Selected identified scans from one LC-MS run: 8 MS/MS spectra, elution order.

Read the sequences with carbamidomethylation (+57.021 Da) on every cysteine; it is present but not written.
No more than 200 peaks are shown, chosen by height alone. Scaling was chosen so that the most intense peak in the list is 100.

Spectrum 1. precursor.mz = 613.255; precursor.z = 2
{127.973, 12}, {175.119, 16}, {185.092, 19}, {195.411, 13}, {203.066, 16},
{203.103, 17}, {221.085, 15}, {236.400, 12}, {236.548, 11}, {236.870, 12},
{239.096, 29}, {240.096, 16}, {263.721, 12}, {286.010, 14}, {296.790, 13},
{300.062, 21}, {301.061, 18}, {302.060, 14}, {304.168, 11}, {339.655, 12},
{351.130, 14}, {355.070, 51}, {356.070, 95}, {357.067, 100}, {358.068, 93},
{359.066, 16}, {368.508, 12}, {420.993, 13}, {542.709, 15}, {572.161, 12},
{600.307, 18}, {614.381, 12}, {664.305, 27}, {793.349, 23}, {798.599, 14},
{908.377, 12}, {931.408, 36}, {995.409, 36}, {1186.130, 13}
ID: ETSDENEM[Oxidation]VR - 95%
Molecular formula: C46H76N14O23S | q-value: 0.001 | From protein: Rap-GAP domain-containing protein (EHI_125900, C4LVX6) | Organism: Entamoeba histolytica
Identified fragments: 175.12 = y1, 664.31 = y5, 793.35 = y6, 908.38 = y7, 995.41 = y8, 600.31 = y5-CH4SO, 931.41 = y8-CH4SO, 203.10 = a2

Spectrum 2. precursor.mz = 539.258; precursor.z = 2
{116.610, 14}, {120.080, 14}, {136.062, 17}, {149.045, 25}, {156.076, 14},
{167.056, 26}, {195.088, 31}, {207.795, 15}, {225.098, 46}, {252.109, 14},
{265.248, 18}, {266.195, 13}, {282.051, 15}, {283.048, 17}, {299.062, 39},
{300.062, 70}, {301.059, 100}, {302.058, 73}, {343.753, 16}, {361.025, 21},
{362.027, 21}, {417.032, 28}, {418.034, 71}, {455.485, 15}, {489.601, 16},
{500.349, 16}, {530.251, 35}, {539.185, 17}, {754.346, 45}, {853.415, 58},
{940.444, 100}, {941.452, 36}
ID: HSVGSNSSFR - 85%
Molecular formula: C44H68N16O16 | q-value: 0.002 | From protein: tRNA (Cytosine-5-)-methyltransferase, putative (EHI_103830, C4LVM5) | Organism: Entamoeba histolytica
Identified fragments: 754.35 = y7, 853.42 = y8, 940.44 = y9, 225.10 = b2, 530.25 = parent-H2O 2+, 120.08 = immonium F, 941.45 = y9 isotope

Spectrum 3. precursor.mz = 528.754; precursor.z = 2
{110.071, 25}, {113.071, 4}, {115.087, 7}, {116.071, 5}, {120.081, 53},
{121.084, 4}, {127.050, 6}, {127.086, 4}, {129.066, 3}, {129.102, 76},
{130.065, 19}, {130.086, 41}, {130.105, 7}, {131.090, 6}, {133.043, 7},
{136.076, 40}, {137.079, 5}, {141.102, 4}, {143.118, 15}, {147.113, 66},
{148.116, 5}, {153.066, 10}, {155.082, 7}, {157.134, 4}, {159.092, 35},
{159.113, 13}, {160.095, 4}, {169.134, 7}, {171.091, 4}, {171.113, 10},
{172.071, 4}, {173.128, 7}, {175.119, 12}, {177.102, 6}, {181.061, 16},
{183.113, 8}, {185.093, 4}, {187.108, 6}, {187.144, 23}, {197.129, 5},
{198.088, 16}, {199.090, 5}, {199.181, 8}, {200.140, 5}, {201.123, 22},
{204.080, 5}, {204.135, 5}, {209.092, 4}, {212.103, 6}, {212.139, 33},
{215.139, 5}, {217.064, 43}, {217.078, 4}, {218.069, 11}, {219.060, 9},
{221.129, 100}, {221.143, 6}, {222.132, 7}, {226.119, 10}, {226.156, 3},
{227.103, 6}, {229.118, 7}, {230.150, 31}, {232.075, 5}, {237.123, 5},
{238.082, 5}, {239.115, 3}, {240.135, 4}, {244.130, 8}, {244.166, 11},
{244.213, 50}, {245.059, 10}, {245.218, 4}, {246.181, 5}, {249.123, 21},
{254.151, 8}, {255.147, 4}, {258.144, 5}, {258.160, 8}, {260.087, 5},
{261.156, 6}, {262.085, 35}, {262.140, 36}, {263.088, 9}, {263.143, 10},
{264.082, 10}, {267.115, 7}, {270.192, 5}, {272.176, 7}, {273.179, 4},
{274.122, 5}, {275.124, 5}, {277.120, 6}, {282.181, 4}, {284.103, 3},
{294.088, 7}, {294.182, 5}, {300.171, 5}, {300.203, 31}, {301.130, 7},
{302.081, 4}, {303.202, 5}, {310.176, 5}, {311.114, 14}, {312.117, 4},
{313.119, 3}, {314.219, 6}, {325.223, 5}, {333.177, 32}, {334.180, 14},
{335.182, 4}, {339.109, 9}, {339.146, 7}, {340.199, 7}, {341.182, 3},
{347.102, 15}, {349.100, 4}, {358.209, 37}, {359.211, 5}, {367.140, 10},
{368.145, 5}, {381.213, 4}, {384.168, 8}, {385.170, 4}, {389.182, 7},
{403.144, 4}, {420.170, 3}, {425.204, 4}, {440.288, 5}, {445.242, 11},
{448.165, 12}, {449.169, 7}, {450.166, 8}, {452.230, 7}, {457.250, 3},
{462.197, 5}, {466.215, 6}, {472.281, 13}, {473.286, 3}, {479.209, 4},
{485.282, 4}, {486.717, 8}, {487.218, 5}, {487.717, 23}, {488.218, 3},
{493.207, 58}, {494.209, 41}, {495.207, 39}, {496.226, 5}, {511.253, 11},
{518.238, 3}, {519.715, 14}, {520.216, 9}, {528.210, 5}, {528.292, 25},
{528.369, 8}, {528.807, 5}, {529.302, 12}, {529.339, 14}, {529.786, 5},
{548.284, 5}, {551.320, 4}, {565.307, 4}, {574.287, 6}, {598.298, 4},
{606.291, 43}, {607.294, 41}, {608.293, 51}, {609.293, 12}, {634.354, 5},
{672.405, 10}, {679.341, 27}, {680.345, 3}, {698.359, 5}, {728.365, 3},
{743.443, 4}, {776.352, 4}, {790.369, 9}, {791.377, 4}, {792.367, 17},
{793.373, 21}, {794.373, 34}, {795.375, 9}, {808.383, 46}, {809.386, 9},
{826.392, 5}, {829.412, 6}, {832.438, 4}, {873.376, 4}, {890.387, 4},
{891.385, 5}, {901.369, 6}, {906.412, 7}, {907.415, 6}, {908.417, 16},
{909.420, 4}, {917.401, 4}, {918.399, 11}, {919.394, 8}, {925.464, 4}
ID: TFESFSPNK - 95%
Molecular formula: C48H69N11O16 | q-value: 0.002 | From protein: Cullin family profile domain-containing protein (EHI_179950, C4M646) | Organism: Entamoeba histolytica
Identified fragments: 147.11 = y1, 261.16 = y2, 358.21 = y3, 445.24 = y4, 679.34 = y6, 808.38 = y7, 249.12 = b2, 129.10 = y1-H2O, 130.09 = y1-NH3, 244.13 = y2-NH3, 340.20 = y3-H2O, 341.18 = y3-NH3, 790.37 = y7-H2O, 221.13 = a2, 120.08 = immonium F, 121.08 = immonium F isotope, 130.11 = y1-H2O isotope, 131.09 = y1-NH3 isotope, 148.12 = y1 isotope, 222.13 = a2 isotope, 359.21 = y3 isotope, 680.35 = y6 isotope, 791.38 = y7-H2O isotope, 809.39 = y7 isotope
Probable second peptide in the scan: M[Oxidation]NWICADK/2 at m/z 527.23, with 262.09 = b2, 262.14 = y2, 333.18 = y3, 448.17 = b3, 493.21 = y4, 606.29 = y5, 792.37 = y6, 906.41 = y7

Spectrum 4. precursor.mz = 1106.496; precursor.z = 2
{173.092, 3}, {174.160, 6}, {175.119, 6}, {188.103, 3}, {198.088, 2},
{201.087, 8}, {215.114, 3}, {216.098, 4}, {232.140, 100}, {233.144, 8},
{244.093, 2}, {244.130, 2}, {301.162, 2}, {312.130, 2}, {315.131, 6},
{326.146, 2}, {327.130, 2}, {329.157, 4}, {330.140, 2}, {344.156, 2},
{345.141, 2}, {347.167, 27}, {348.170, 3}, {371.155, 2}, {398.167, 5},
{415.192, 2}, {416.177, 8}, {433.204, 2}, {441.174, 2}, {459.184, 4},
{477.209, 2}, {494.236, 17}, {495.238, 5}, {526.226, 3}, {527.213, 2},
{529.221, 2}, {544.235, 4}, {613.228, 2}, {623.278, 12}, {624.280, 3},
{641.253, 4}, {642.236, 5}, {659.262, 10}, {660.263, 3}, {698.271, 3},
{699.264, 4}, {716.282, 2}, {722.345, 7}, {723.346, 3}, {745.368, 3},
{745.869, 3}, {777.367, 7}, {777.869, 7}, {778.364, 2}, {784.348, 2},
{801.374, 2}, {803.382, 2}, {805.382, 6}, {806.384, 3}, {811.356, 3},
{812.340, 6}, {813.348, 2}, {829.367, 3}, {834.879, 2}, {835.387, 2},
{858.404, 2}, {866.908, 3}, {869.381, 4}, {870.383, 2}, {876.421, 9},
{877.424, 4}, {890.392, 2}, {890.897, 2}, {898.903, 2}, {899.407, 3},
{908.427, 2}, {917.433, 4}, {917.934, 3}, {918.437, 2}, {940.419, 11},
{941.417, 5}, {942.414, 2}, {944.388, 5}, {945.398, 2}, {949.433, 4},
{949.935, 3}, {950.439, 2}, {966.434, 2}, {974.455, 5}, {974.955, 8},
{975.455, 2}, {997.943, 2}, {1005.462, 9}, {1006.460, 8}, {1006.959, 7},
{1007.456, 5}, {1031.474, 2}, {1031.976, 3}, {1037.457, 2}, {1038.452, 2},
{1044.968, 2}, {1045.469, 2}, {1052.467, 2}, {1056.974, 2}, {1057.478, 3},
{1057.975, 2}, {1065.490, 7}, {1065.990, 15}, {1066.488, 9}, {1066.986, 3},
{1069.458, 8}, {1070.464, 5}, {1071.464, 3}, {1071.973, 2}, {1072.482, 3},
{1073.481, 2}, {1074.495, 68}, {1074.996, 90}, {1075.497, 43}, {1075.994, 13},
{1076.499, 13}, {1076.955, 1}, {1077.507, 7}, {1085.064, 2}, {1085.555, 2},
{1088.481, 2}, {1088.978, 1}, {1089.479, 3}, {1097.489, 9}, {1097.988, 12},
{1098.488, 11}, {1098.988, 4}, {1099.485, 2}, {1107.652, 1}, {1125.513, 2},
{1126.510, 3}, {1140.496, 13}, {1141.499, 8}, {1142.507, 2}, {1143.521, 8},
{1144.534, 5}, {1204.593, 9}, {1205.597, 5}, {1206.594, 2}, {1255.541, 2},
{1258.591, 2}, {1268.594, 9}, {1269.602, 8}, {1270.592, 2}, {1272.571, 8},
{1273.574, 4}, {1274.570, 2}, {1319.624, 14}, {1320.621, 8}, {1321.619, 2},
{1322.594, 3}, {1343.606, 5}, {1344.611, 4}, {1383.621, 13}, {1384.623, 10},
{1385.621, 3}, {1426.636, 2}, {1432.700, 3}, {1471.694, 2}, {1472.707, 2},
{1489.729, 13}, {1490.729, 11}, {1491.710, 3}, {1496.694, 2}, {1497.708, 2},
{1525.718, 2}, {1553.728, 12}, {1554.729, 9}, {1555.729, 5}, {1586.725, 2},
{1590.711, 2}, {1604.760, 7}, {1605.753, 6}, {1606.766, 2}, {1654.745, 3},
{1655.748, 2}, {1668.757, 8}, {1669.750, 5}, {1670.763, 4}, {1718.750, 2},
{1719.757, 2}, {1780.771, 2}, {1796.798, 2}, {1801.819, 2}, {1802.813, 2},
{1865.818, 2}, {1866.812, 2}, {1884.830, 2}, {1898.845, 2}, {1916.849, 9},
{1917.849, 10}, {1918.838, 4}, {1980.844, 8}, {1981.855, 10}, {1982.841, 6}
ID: AENTQDGIDKAEAM[Oxidation]VEFNGR isolated at M+1 - 90%
Molecular formula: C90H143N27O36S
Identified fragments: 175.12 = y1, 232.14 = y2, 201.09 = b2, 315.13 = b3, 416.18 = b4, 544.24 = b5, 659.26 = b6, 716.28 = b7, 829.37 = b8, 944.39 = b9, 1072.48 = b10, 1143.52 = b11, 1272.57 = b12, 1343.61 = b13, 1718.75 = b16, 1865.82 = b17, 215.11 = y2-NH3, 329.16 = y3-NH3, 940.42 = y17-NH3 2+, 398.17 = b4-H2O, 526.23 = b5-H2O, 527.21 = b5-NH3, 641.25 = b6-H2O, 642.24 = b6-NH3, 698.27 = b7-H2O, 699.26 = b7-NH3, 811.36 = b8-H2O, 812.34 = b8-NH3, 1125.51 = b11-H2O, 1126.51 = b11-NH3, 1255.54 = b12-NH3, 1426.64 = b14-CH4SO, 1525.72 = b15-CH4SO, 1654.75 = b16-CH4SO, 1801.82 = b17-CH4SO, 173.09 = a2, 801.37 = a8, 1097.49 = parent-NH3 2+, 326.15 = NTQ-H2O internal, 327.13 = ENT-H2O internal, 344.16 = NTQ internal, 345.14 = ENT internal, 459.18 = NTQD internal, 233.14 = y2 isotope, 660.26 = b6 isotope, 813.35 = b8-NH3 isotope, 945.40 = b9 isotope, 1073.48 = b10 isotope, 1097.99 = parent-NH3 2+ isotope, 1098.49 = parent-NH3 2+ 2nd isotope, 1098.99 = parent-NH3 2+ 3rd isotope, 1144.53 = b11 isotope, 1273.57 = b12 isotope, 1274.57 = b12 2nd isotope, 1344.61 = b13 isotope, 1655.75 = b16-CH4SO isotope, 1719.76 = b16 isotope, 1802.81 = b17-CH4SO isotope, 1866.81 = b17 isotope

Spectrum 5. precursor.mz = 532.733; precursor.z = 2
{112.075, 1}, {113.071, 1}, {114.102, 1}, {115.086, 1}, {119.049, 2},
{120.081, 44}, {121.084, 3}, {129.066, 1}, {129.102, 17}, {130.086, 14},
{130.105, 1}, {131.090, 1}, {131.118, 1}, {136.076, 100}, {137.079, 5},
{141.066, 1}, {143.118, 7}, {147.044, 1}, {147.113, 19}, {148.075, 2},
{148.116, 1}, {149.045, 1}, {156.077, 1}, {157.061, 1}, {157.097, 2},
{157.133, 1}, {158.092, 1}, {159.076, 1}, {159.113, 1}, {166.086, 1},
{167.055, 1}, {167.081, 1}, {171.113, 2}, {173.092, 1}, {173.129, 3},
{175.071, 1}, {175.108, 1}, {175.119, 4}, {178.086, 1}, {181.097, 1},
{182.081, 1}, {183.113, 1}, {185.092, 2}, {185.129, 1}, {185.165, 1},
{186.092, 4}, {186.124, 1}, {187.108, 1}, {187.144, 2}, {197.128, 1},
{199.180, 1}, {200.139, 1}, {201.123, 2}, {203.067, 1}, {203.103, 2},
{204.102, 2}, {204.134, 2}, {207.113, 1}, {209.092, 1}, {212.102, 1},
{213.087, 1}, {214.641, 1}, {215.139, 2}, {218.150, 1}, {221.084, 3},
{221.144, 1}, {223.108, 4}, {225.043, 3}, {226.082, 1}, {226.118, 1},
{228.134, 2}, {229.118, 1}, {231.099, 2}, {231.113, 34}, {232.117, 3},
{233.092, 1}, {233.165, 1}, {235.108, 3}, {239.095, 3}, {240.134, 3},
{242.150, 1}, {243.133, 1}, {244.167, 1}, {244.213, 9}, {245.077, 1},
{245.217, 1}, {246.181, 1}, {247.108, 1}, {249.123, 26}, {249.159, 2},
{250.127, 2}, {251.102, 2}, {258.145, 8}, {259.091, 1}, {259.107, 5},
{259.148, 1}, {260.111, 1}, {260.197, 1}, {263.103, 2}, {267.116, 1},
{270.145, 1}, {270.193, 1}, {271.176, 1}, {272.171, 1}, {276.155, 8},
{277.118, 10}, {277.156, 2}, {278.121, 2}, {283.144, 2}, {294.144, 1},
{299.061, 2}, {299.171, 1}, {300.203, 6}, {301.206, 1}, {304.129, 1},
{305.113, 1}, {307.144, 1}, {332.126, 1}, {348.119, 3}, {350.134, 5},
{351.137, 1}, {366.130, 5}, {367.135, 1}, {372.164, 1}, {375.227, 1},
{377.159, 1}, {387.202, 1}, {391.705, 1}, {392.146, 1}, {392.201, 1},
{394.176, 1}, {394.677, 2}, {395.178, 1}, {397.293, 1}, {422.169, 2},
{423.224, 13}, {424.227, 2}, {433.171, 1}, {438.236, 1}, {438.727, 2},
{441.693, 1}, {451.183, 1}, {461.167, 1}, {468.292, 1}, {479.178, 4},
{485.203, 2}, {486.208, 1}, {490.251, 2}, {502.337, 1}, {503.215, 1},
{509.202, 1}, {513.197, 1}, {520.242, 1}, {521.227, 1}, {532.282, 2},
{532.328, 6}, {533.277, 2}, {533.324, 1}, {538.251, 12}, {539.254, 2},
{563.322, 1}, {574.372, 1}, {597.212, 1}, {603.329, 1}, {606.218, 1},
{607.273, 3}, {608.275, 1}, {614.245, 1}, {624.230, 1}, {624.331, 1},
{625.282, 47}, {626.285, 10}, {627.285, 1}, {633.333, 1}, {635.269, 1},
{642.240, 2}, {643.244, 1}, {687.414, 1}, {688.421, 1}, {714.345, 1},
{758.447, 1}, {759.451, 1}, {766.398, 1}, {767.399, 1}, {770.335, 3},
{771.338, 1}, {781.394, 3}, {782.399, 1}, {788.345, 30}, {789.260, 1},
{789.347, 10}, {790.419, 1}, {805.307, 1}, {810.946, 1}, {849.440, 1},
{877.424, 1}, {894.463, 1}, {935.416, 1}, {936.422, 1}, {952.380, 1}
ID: EFYSDFEK - 99%
Molecular formula: C50H65N9O17 | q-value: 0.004 | From protein: p21-activated kinase (EHI_148280, A0A8U0WPI5) | Organism: Entamoeba histolytica
Identified fragments: 147.11 = y1, 276.16 = y2, 423.22 = y3, 538.25 = y4, 625.28 = y5, 788.35 = y6, 394.68 = y6 2+, 935.42 = y7, 277.12 = b2, 642.24 = b5, 129.10 = y1-H2O, 130.09 = y1-NH3, 258.15 = y2-H2O, 520.24 = y4-H2O, 521.23 = y4-NH3, 607.27 = y5-H2O, 770.34 = y6-H2O, 259.11 = b2-H2O, 422.17 = b3-H2O, 509.20 = b4-H2O, 624.23 = b5-H2O, 249.12 = a2, 614.25 = a5, 175.07 = SD-CO internal, 203.07 = SD internal, 223.11 = YS-CO internal, 233.09 = YS-H2O internal, 235.11 = DF-CO internal, 251.10 = YS internal, 263.10 = DF internal, 332.13 = SDF-H2O internal, 348.12 = YSD-H2O internal, 350.13 = SDF internal, 366.13 = YSD internal, 392.15 = DFE internal, 479.18 = SDFE internal, 513.20 = FYSD internal, 120.08 = immonium F, 136.08 = immonium Y, 121.08 = immonium F isotope, 130.11 = y1-H2O isotope, 131.09 = y1-NH3 isotope, 137.08 = immonium Y isotope, 148.12 = y1 isotope, 250.13 = a2 isotope, 259.15 = y2-H2O isotope, 260.11 = b2-H2O isotope, 277.16 = y2 isotope, 278.12 = b2 isotope, 351.14 = SDF internal isotope, 367.14 = YSD internal isotope, 395.18 = y6 2+ isotope, 424.23 = y3 isotope, 539.25 = y4 isotope, 608.28 = y5-H2O isotope, 626.29 = y5 isotope, 627.29 = y5 2nd isotope, 643.24 = b5 isotope, 771.34 = y6-H2O isotope, 789.35 = y6 isotope, 936.42 = y7 isotope

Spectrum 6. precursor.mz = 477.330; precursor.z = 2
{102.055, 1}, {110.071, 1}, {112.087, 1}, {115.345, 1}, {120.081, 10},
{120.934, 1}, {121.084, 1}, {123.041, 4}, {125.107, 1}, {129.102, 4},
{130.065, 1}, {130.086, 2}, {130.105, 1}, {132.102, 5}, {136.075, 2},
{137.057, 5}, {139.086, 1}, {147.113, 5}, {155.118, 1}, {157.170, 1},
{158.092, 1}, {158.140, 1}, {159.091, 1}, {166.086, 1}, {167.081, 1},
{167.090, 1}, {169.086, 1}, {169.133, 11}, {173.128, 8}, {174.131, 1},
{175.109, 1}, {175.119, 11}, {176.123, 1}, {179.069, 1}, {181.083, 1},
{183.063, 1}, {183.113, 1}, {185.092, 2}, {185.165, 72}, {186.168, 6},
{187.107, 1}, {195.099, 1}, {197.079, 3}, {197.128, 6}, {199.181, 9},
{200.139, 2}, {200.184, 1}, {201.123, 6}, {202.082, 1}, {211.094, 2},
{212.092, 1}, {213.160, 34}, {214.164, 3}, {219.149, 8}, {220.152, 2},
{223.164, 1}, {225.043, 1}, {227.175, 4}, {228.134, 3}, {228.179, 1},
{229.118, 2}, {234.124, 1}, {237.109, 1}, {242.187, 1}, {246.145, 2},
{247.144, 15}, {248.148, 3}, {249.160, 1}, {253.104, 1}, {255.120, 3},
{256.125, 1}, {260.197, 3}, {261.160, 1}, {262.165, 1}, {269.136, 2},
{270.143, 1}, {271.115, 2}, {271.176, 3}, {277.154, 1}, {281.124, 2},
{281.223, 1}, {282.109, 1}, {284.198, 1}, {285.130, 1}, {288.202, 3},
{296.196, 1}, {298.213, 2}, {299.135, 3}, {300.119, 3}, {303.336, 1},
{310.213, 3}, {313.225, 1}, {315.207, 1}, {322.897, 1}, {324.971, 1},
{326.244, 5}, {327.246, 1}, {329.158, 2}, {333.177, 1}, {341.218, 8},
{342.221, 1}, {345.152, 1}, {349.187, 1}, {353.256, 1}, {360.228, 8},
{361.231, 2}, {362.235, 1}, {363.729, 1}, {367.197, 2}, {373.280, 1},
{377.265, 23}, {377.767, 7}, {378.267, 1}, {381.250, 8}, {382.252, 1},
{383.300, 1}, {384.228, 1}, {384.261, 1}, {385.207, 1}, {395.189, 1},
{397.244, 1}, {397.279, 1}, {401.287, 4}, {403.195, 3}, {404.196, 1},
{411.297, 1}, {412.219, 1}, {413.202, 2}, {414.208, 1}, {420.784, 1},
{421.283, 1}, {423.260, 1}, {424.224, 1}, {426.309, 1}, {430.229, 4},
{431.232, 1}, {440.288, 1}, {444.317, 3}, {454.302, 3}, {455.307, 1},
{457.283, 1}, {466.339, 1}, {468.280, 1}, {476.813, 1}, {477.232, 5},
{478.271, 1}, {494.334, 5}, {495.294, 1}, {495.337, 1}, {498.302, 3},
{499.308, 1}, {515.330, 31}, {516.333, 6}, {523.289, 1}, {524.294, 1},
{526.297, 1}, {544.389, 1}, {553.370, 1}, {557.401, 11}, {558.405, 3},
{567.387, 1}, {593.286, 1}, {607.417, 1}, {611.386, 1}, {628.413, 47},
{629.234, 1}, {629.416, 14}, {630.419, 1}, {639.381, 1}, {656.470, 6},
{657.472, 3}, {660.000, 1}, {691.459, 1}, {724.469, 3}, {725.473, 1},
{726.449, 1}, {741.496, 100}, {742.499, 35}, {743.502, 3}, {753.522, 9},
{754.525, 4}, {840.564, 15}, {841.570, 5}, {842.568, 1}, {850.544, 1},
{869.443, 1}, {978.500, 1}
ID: LVILNIIR - 99%
Molecular formula: C45H84N12O10 | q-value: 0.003 | From protein: DH domain-containing protein (EHI_158230, C4M2E2) | Organism: Entamoeba histolytica
Identified fragments: 175.12 = y1, 288.20 = y2, 401.29 = y3, 515.33 = y4, 628.41 = y5, 741.50 = y6, 840.56 = y7, 420.78 = y7 2+, 213.16 = b2, 326.24 = b3, 553.37 = b5, 158.09 = y1-NH3, 271.18 = y2-NH3, 384.26 = y3-NH3, 498.30 = y4-NH3, 611.39 = y5-NH3, 724.47 = y6-NH3, 185.17 = a2, 199.18 = IL-CO internal, 200.14 = LN-CO internal, 227.18 = IL internal, 228.13 = LN internal, 341.22 = ILN internal, 440.29 = VILN internal, 454.30 = ILNI internal, 112.09 = immonium R-NH3, 176.12 = y1 isotope, 186.17 = a2 isotope, 200.18 = IL-CO internal isotope, 214.16 = b2 isotope, 228.18 = IL internal isotope, 327.25 = b3 isotope, 342.22 = ILN internal isotope, 421.28 = y7 2+ isotope, 455.31 = ILNI internal isotope, 499.31 = y4-NH3 isotope, 516.33 = y4 isotope, 629.42 = y5 isotope, 630.42 = y5 2nd isotope, 725.47 = y6-NH3 isotope, 742.50 = y6 isotope, 743.50 = y6 2nd isotope, 841.57 = y7 isotope, 842.57 = y7 2nd isotope
Probable second peptide in the scan: LSPVLAILK/2 at m/z 477.32, with 147.11 = y1, 201.12 = b2, 260.20 = y2, 373.28 = y3, 397.24 = b4, 444.32 = y4, 557.40 = y5, 656.47 = y6, 753.52 = y7

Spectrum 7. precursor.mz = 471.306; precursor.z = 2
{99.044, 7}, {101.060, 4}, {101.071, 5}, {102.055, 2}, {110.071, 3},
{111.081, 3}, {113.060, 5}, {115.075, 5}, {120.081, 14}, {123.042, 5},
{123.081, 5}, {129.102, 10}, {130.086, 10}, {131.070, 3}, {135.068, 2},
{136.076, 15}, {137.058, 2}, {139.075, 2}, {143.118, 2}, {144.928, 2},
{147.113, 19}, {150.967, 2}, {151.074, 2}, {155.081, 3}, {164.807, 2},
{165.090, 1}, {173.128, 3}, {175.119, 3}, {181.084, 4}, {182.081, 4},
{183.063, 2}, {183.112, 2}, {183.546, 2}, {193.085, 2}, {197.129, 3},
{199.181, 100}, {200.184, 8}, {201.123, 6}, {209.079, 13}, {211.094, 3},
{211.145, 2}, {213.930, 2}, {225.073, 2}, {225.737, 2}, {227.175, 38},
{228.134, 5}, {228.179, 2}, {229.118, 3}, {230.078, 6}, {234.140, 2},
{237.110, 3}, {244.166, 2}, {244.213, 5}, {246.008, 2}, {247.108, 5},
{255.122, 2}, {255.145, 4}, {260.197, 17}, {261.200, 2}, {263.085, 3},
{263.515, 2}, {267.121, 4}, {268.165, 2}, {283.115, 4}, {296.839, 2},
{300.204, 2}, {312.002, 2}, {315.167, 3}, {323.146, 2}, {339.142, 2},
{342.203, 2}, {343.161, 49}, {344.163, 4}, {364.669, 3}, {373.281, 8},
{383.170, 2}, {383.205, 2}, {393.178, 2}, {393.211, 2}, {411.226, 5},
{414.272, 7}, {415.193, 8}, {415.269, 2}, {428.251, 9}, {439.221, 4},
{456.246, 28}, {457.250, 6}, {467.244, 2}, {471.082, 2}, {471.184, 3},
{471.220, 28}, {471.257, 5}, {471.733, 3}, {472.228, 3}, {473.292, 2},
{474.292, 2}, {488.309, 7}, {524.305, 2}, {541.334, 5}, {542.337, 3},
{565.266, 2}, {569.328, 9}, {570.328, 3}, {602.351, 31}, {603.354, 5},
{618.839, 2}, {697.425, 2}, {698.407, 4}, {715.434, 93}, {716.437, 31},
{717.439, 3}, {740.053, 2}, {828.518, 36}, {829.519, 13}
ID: LLLNDLLK - 98%
Molecular formula: C44H80N10O12 | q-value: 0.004 | From protein: Guanine nucleotide exchange factor (EHI_049610, C4LUG2) | Organism: Entamoeba histolytica
Identified fragments: 147.11 = y1, 260.20 = y2, 373.28 = y3, 488.31 = y4, 602.35 = y5, 715.43 = y6, 828.52 = y7, 227.18 = b2, 569.33 = b5, 129.10 = y1-H2O, 130.09 = y1-NH3, 697.43 = y6-H2O, 698.41 = y6-NH3, 199.18 = a2, 541.33 = a5, 201.12 = DL-CO internal, 228.13 = LN internal, 229.12 = DL internal, 230.08 = ND internal, 342.20 = DLL internal, 343.16 = LND internal, 456.25 = LLND internal, 200.18 = a2 isotope, 228.18 = b2 isotope, 261.20 = y2 isotope, 344.16 = LND internal isotope, 457.25 = LLND internal isotope, 542.34 = a5 isotope, 570.33 = b5 isotope, 603.35 = y5 isotope, 716.44 = y6 isotope, 717.44 = y6 2nd isotope, 829.52 = y7 isotope

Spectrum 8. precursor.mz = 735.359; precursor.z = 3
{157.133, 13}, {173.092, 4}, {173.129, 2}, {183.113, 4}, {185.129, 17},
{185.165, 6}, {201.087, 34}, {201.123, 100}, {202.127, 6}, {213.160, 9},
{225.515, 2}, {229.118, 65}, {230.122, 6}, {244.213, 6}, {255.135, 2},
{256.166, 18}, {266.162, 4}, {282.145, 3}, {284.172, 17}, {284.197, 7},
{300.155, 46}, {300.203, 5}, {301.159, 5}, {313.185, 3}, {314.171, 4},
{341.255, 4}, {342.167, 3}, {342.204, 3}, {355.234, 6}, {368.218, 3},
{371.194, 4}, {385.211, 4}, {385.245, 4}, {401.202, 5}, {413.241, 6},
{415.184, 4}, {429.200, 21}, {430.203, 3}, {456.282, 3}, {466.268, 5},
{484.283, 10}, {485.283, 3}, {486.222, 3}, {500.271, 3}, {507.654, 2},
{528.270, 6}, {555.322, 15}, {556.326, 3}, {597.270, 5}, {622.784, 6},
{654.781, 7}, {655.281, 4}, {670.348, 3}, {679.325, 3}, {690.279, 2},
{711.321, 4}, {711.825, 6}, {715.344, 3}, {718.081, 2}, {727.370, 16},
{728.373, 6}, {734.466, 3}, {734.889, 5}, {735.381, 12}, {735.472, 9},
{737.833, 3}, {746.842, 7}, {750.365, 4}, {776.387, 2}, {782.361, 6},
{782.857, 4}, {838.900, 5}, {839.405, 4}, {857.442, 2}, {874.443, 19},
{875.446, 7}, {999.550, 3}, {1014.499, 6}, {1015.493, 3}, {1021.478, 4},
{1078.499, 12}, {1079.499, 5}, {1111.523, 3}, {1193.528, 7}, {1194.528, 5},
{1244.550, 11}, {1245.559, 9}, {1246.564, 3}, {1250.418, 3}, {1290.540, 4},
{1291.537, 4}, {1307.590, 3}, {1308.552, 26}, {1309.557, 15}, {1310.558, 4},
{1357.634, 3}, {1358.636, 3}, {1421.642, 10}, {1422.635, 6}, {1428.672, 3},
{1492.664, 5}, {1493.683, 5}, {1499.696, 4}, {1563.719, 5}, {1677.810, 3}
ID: DLAEVLAAIDNGM[Oxidation]FGDASIHK isolated at M+1 - 90%
Molecular formula: C95H151N25O33S
Identified fragments: 284.17 = y2, 484.28 = y4, 555.32 = y5, 670.35 = y6, 727.37 = y7, 874.44 = y8, 1021.48 = y9, 1078.50 = y10, 1307.59 = y12, 229.12 = b2, 300.16 = b3, 429.20 = b4, 528.27 = b5, 266.16 = y2-H2O, 466.27 = y4-H2O, 1014.50 = y10-CH4SO, 1290.54 = y12-NH3, 737.83 = y14-NH3 2+, 282.15 = b3-H2O, 201.12 = a2, 401.20 = a4, 500.27 = a5, 157.13 = LA-CO internal, 173.09 = AE-CO internal, 185.13 = LA internal, 185.17 = VL-CO internal, 201.09 = AE internal, 213.16 = VL internal, 256.17 = LAA internal, 284.20 = VLA internal, 314.17 = LAE internal, 342.20 = EVL internal, 355.23 = VLAA internal, 371.19 = AAID internal, 413.24 = LAEV internal, 202.13 = a2 isotope, 230.12 = b2 isotope, 301.16 = b3 isotope, 430.20 = b4 isotope, 485.28 = y4 isotope, 556.33 = y5 isotope, 728.37 = y7 isotope, 875.45 = y8 isotope, 1079.50 = y10 isotope, 1291.54 = y12-NH3 isotope

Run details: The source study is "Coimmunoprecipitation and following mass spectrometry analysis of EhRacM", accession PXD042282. The sample derives from Entamoeba histolytica HM-1:IMSS. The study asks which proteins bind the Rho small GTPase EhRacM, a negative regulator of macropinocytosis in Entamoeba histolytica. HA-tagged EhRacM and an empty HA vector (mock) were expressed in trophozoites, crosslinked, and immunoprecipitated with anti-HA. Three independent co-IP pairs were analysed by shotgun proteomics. The peptides come from proteins digested with trypsin. The mass spectrometer used for acquisition was Orbitrap Fusion Lumos.